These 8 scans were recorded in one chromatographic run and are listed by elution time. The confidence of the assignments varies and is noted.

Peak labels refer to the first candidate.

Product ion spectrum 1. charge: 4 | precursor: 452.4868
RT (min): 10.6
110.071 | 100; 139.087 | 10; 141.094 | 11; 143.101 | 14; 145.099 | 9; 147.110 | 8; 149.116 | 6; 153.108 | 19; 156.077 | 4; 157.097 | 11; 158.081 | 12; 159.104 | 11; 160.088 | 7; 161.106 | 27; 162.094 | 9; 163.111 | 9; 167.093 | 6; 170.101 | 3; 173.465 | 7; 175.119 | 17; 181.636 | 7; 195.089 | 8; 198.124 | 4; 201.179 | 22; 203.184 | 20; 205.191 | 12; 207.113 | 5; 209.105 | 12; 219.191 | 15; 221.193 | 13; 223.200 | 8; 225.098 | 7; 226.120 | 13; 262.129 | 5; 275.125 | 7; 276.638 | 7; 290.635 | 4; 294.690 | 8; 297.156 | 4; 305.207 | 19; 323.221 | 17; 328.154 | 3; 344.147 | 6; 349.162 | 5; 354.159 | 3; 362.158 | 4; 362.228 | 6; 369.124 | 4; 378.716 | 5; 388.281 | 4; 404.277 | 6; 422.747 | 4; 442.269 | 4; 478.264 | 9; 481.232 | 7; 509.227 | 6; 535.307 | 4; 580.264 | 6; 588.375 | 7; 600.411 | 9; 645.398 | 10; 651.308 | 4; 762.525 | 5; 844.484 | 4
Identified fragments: 588.375 -> y2 +HK[iTRAQ8plex], 294.690 -> y2 2+, 645.398 -> y3 +G, 844.484 -> y5 +AQ, 422.747 -> y5 2+, 535.307 -> y7 2+ +PQ, 509.227 -> b4, 580.264 -> b5 +A, 290.635 -> b5 2+, 651.308 -> b6 +A, 378.716 -> y4-NH3 2+, 478.264 -> y6-NH3 2+, 354.159 -> b3-H2O, 207.113 -> a2, 481.232 -> a4, 297.156 -> internal PQA, 344.147 -> internal SHH-H2O, 362.158 -> internal SHH, 110.071 -> immonium H
Peptide: FSHHAASPQAQGHK[iTRAQ8plex] 0.70

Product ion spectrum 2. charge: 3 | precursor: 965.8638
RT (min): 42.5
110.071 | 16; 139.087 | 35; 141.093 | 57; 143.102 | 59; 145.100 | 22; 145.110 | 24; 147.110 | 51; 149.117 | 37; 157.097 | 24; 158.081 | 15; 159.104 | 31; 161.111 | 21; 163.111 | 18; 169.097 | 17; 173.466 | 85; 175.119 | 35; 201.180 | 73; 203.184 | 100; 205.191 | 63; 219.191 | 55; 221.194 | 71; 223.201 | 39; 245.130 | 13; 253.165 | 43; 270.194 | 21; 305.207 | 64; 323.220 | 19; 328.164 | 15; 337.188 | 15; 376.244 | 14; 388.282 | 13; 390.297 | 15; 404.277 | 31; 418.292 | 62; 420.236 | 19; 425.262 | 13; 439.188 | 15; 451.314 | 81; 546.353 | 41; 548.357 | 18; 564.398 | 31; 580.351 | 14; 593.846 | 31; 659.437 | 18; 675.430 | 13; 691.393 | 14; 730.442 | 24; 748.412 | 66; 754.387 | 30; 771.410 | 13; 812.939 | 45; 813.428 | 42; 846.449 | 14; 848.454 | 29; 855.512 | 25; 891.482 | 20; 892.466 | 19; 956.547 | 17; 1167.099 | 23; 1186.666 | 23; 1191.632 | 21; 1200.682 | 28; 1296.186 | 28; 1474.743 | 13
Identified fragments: 451.314 -> y1 +K[iTRAQ8plex], 564.398 -> y2 +L, 855.512 -> y4 +YQ, 1200.682 -> y7 +PFT, 270.194 -> b2 +LR, 754.387 -> b8, 1186.666 -> b9 +K[iTRAQ8plex], 593.846 -> b9 2+, 748.412 -> b12 2+ +PPD, 812.939 -> b13 2+ +E, 848.454 -> b14 2+ +A, 675.430 -> y3-NH3, 846.449 -> y12-H2O 2+, 253.165 -> b2-NH3, 175.119 -> b3-H2O 2+
Peptide: LRPGSGGEK[iTRAQ8plex]PPDEAPFTYQLK[iTRAQ8plex] 0.90
Mass error: -1.9 ppm; Bonds covered: 9 of 20; Residues the ladder does not order: L1-R2, P3-E8, P10-D12, P15-T17, Y18-Q19

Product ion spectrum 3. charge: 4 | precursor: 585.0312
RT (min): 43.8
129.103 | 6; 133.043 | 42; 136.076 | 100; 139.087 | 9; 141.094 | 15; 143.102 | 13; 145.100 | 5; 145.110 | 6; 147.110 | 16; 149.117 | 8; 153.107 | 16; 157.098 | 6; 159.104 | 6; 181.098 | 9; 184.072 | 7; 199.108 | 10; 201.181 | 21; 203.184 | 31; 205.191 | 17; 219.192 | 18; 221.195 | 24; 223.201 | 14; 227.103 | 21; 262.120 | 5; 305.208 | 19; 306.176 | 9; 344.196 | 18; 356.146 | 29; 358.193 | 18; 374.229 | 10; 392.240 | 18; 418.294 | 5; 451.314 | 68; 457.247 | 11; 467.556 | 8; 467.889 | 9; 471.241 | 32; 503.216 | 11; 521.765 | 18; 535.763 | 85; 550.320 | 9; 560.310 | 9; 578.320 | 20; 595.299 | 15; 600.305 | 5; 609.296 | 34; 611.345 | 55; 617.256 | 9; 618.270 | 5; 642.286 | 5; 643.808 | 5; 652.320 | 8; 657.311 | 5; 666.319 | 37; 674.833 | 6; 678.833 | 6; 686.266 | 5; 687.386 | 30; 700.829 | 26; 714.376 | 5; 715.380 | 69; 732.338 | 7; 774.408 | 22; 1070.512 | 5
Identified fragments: 451.314 -> y1 +K[iTRAQ8plex], 611.345 -> y2 +C[Carbamidomethyl], 306.176 -> y2 2+, 774.408 -> y3 +Y, 392.240 -> b1 +[iTRAQ8plex]-S, 578.320 -> b2 +W, 715.380 -> b3 +H, 358.193 -> b3 2+, 471.241 -> b5 2+ +PE, 1070.512 -> b6 +E, 535.763 -> b6 2+, 609.296 -> b7 2+ +F, 666.319 -> b8 2+ +N, 560.310 -> b2-H2O, 657.311 -> b8-H2O 2+, 550.320 -> a2, 687.386 -> a3, 199.108 -> internal PE-CO, 227.103 -> internal PE, 262.120 -> internal FN, 356.146 -> internal PEE, 617.256 -> internal PEEFN, 133.043 -> immonium C(cam), 136.076 -> immonium Y
Peptide: [iTRAQ8plex]-SWHPEEFNC[Carbamidomethyl]AYC[Carbamidomethyl]K[iTRAQ8plex] isolated at M+1 0.99
Bonds covered: 10 of 12; Residues the ladder does not order: P4-E5, C9-A10

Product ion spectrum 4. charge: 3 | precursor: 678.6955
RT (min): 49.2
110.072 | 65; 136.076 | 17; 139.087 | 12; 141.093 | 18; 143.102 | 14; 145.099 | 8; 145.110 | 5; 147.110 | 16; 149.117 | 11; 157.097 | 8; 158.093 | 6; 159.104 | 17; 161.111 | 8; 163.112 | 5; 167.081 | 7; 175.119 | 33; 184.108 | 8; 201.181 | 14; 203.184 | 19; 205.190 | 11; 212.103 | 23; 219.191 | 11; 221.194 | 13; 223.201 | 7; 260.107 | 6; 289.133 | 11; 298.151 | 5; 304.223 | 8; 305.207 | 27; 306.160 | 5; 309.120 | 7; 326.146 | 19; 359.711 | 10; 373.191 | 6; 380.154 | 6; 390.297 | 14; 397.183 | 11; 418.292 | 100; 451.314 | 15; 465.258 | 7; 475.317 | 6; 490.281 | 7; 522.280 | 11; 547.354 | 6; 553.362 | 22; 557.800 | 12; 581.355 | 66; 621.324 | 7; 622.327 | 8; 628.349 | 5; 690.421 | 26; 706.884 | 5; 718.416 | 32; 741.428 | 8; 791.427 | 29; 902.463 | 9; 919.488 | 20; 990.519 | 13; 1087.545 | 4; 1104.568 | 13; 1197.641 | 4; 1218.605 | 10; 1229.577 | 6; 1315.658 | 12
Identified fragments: 175.119 -> y1 +R, 306.160 -> y2 +M, 490.281 -> y4 +AI, 621.324 -> y5 +M, 791.427 -> y7 +LG, 919.488 -> y8 +Q, 990.519 -> y9 +A, 1104.568 -> y10 +N, 1218.605 -> y11 +N, 1315.658 -> y12 +P, 418.292 -> b1 +[iTRAQ8plex]-L, 581.355 -> b2 +Y, 718.416 -> b3 +H, 359.711 -> b3 2+, 465.258 -> b5 2+ +PN, 522.280 -> b6 2+ +N, 557.800 -> b7 2+ +A, 706.884 -> b10 2+ +QLG, 158.093 -> y1-NH3, 289.133 -> y2-NH3, 902.463 -> y8-NH3, 1087.545 -> y10-NH3, 390.297 -> a1, 553.362 -> a2, 690.421 -> a3, 184.108 -> internal PN-CO, 212.103 -> internal PN, 260.107 -> internal GMA, 326.146 -> internal PNN, 373.191 -> internal LGMA, 397.183 -> internal PNNA, 110.072 -> immonium H, 136.076 -> immonium Y, 622.327 -> y5 isotope
Peptide: [iTRAQ8plex]-LYHPNNAQLGMAIMR isolated at M+1 0.99
Bonds covered: 12 of 14; Residues the ladder does not order: L9-G10, A12-I13

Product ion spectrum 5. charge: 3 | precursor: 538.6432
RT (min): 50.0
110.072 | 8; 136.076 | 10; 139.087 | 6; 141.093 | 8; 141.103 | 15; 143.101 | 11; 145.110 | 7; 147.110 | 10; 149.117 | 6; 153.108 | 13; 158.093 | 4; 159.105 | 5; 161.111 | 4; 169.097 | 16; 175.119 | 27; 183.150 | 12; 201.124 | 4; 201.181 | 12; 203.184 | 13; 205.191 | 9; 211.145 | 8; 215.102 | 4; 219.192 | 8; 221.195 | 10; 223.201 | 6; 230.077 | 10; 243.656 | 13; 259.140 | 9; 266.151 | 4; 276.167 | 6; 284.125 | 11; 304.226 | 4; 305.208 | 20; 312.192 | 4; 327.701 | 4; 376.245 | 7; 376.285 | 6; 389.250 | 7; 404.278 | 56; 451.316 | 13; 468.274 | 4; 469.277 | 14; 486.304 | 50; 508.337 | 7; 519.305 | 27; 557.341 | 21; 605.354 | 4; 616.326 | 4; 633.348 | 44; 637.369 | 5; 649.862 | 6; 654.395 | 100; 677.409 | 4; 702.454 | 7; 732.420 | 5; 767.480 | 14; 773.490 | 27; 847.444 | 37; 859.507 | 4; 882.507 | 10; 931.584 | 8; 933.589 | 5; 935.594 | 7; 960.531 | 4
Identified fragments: 175.119 -> y1 +R, 276.167 -> y2 +T, 389.250 -> y3 +I, 486.304 -> y4 +P, 243.656 -> y4 2+, 557.341 -> y5 +A, 654.395 -> y6 +P, 327.701 -> y6 2+, 767.480 -> y7 +L, 882.507 -> y8 +D, 404.278 -> b1 +[iTRAQ8plex]-V, 519.305 -> b2 +N[Deamidated], 633.348 -> b3 +N, 732.420 -> b4 +V, 847.444 -> b5 +D, 960.531 -> b6 +L, 158.093 -> y1-NH3, 259.140 -> y2-NH3, 469.277 -> y4-NH3, 637.369 -> y6-NH3, 616.326 -> b3-NH3, 376.285 -> a1, 605.354 -> a3, 141.103 -> internal PA-CO, 169.097 -> internal PA, 183.150 -> internal LP-CO, 211.145 -> internal LP, 215.102 -> internal VD, 230.077 -> internal N[Deamidated]N, 266.151 -> internal PAP, 312.192 -> internal PIT
Peptide: [iTRAQ8plex]-VN[Deamidated]NVDLPAPITR 0.95
Mass error: -0.8 ppm; Bonds covered: 11 of 11; Residues the ladder does not order: none

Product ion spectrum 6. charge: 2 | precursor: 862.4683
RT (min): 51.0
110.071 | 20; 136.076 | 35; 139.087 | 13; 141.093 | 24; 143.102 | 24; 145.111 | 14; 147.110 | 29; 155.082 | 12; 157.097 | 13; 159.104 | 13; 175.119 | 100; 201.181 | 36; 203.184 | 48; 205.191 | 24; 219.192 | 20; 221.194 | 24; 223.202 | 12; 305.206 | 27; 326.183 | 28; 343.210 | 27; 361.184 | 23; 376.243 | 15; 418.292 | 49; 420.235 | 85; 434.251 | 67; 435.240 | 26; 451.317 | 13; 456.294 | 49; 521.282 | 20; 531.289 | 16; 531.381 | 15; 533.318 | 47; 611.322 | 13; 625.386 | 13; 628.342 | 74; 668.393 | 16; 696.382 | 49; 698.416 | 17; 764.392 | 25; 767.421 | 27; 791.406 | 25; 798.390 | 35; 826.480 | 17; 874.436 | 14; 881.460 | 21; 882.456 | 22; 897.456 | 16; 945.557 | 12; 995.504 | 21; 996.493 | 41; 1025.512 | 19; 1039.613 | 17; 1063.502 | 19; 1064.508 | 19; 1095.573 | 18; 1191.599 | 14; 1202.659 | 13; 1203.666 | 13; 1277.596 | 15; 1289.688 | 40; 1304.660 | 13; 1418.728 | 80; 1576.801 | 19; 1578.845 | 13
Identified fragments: 175.119 -> y1 +R, 343.210 -> y3 +PA, 456.294 -> y4 +L, 698.416 -> y6 +LE, 826.480 -> y7 +Q, 1202.659 -> y10 +YNV, 1289.688 -> y11 +S, 434.251 -> b1 +[iTRAQ8plex]-E, 521.282 -> b2 +S, 798.390 -> b4 +YN, 897.456 -> b5 +V, 1025.512 -> b6 +Q, 326.183 -> y3-NH3, 136.076 -> immonium Y, 1203.666 -> y10 isotope
Peptide: [iTRAQ8plex]-ESYNVQLELPAR isolated at M+1 0.99
Bonds covered: 8 of 11; Residues the ladder does not order: Y3-N4, L7-E8, P10-A11

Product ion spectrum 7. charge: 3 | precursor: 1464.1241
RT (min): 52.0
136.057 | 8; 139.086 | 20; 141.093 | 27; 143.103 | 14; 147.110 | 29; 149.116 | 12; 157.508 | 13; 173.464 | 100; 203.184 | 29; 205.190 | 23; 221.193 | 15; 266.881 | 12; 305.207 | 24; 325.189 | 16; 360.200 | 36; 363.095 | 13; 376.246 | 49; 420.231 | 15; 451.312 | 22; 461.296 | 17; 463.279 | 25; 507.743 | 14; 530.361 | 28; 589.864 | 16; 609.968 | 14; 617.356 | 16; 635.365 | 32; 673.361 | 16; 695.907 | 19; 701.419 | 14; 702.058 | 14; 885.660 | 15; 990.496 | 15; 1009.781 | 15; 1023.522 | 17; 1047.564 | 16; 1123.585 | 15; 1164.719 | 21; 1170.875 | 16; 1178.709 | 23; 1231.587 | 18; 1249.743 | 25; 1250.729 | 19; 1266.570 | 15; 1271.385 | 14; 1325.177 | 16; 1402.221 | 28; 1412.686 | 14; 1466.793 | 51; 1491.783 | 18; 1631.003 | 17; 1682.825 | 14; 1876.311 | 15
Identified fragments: 360.200 -> y3 +GQR, 673.361 -> y6 +LAE, 1231.587 -> y11, 1402.221 -> y23 2+, 376.246 -> b1 +[iTRAQ8plex]-A, 463.279 -> b2 +S, 635.365 -> b4 +AT, 1164.719 -> b6 +PK[iTRAQ8plex], 695.907 -> b8 2+ +PE, 1491.783 -> y25-NH3 2+, 617.356 -> b4-H2O, 325.189 -> internal PVQ
Peptide: [iTRAQ8plex]-ASATPK[iTRAQ8plex]PEPVPVQK[iTRAQ8plex]PTVTSVC[Carbamidomethyl]AETAQELAEGQR isolated at M+1 0.85
Bonds covered: 9 of 32; Residues the ladder does not order: A3-T4, P5-K6, P7-E8, P9-V10, P11-A22, E23-E27, L28-E30, G31-R33

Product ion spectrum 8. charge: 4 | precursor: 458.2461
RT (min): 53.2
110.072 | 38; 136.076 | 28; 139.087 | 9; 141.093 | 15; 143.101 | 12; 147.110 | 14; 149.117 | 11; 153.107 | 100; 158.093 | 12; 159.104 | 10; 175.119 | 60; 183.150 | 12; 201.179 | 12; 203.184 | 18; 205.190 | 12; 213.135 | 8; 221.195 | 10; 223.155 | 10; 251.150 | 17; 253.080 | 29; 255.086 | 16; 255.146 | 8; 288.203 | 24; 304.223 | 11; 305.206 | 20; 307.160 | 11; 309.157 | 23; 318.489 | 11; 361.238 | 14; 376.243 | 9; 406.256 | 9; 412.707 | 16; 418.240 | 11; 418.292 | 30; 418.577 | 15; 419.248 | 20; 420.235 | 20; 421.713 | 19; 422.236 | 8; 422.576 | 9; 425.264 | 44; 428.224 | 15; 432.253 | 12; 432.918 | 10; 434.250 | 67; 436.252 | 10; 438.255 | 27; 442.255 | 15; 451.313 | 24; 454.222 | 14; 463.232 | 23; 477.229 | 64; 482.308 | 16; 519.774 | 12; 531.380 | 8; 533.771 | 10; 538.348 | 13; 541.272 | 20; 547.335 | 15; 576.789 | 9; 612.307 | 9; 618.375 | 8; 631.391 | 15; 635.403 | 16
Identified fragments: 175.119 -> y1 +R, 288.203 -> y2 +L, 425.264 -> y3 +H, 213.135 -> y3 2+, 538.348 -> y4 +L, 635.403 -> y5 +P, 434.250 -> b1 +[iTRAQ8plex]-E, 547.335 -> b2 +I, 618.375 -> b3 +A, 158.093 -> y1-NH3, 406.256 -> a1, 110.072 -> immonium H
Peptide: [iTRAQ8plex]-EIAAPELEPLHLR plus a calcium ion in place of two protons (+37.947 Da), site not determined 0.90

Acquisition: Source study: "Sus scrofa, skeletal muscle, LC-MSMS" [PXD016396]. The sample is from Sus scrofa domesticus. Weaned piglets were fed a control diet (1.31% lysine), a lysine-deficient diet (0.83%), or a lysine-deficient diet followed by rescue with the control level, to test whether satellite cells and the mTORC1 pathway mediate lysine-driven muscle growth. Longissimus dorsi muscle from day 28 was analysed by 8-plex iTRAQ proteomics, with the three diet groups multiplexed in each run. Muscle lysed in SDS/urea buffer with PMSF, reduced with TCEP, alkylated with iodoacetamide, trypsin digested, iTRAQ 8-plex labelled, pooled and fractionated; nano-LC-MS/MS on an Orbitrap instrument. Sample details: run type: fraction series; strain: Duroc x Landrace x Large White crossbred; material: longissimus dorsi skeletal muscle; multiplexed diets: control (1.31% lysine), lysine deficiency (0.83% lysine), lysine rescue, pooled reference; fraction: 14. The digesting enzyme was trypsin. How were the spectra acquired? On Orbitrap Fusion, using HCD.